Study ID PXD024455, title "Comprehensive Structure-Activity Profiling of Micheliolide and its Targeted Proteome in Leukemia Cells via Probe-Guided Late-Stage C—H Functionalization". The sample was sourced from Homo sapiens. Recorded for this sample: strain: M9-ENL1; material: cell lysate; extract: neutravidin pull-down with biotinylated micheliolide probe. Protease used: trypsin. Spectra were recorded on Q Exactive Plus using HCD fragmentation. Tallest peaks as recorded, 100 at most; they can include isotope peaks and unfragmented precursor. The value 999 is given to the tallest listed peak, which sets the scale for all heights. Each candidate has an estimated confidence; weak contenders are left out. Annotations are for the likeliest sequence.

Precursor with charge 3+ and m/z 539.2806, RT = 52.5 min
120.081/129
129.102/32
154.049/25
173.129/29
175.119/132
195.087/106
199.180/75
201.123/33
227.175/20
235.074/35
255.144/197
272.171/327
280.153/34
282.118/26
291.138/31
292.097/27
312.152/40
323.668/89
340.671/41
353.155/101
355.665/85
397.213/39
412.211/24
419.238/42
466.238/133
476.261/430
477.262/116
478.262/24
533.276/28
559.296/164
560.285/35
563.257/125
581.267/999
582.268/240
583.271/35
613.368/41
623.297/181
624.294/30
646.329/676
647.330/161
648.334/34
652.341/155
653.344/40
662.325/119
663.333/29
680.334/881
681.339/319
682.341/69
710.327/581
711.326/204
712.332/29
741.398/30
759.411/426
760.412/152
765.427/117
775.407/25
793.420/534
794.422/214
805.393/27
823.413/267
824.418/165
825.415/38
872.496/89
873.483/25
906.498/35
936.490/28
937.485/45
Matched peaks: 581.267 b6, 680.334 b7, 646.329 y6-CH4SO, 710.327 y6, 793.420 b8, 476.261 y4, 759.411 y7-CH4SO, 272.171 y2, 681.339 b7 isotope, 823.413 y7, 582.268 b6 isotope, 794.422 b8 isotope, 711.326 y6 isotope, 255.144 y2-NH3, 623.297 y5, 824.418 y7 isotope, 559.296 y5-CH4SO, 647.330 y6-CH4SO isotope, 652.341 a7, 760.412 y7-CH4SO isotope, 466.238 b5, 175.119 y1, 120.081 F immonium, 563.257 b6-H2O, 662.325 b7-H2O, 765.427 a8, 477.262 y4 isotope, 195.087 b2, 353.155 b4, 323.668 y6-CH4SO(2+), 872.496 y8-CH4SO, 355.665 y6(2+), 199.180 internal LL-CO, 682.341 b7 2nd isotope, 419.238 y3, 340.671 b7(2+), 312.152 y5(2+), 653.344 a7 isotope, 397.213 b8(2+), 825.415 y7 2nd isotope, 235.074 internal SM(ox), 583.271 b6 2nd isotope, 906.498 b9, 648.334 y6-CH4SO 2nd isotope, 280.153 y5-CH4SO(2+), 201.123 internal LS, 291.138 b6(2+), 663.333 b7-H2O isotope, 173.129 internal LS-CO, 712.332 y6 2nd isotope, 936.490 y8, 533.276 precursor-H2O(3+), 805.393 y7-H2O, 292.097 internal SM(ox)G, 282.118 b3, 775.407 b8-H2O, 412.211 y7(2+), 478.262 y4 2nd isotope, 227.175 internal LL
Top hit: HGSALDVLLSM(ox)GFPR - high, 99%
Modified residues: oxidation on M11; Chemical formula: C71H114N20O21S; Theoretical neutral mass: 1614.8188 Da; Mass error: +0.7 ppm; Backbone bonds with an ion: 13 of 14; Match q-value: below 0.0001; Protein match: Ubiquitin-associated and SH3 domain-containing protein B (UBASH3B, Q8TF42); Species: Homo sapiens; Order not fixed by the main ion series: H1-G2